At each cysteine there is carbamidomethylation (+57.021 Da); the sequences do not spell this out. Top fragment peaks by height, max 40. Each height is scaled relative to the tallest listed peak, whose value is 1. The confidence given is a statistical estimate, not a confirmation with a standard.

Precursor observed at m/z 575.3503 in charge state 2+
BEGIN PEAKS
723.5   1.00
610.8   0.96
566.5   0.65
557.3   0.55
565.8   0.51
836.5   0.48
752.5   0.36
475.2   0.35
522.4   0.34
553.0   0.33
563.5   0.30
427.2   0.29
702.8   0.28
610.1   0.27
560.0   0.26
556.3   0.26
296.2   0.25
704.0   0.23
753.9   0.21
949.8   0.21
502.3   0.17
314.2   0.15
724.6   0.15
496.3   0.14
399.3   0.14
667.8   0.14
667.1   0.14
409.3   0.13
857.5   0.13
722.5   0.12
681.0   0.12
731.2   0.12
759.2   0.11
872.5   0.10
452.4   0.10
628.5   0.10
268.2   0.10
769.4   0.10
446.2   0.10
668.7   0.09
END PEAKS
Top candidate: LSLLLNDISR(+6.02) (almost certain, 99%)
Mods: a heavy SILAC label on R10
Elemental formula: C44[13C]6H90N14O16
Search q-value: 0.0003
Order not shown by the fragments: L1-S2, S9-R10
Matched peaks:
723.5 y6
566.5 parent-H2O^2
836.5 y7
752.5 b7-NH3
475.2 y8^2
522.4 b5-H2O
427.2 b4
610.1 y5
296.2 b3-H2O
949.8 y8
314.2 b3
724.6 y6+i
496.3 y4
399.3 a4
409.3 b4-H2O
268.2 y2
769.4 b7

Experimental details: Organism(s): Homo sapiens. Recorded for this sample: strain: Flp-In T-REx 293; material: cells; time: 3 h induction. The enzyme used for digestion was trypsin. These spectra were measured on LTQ Orbitrap Elite. Expect fragment mass errors of up to 0.5 m/z.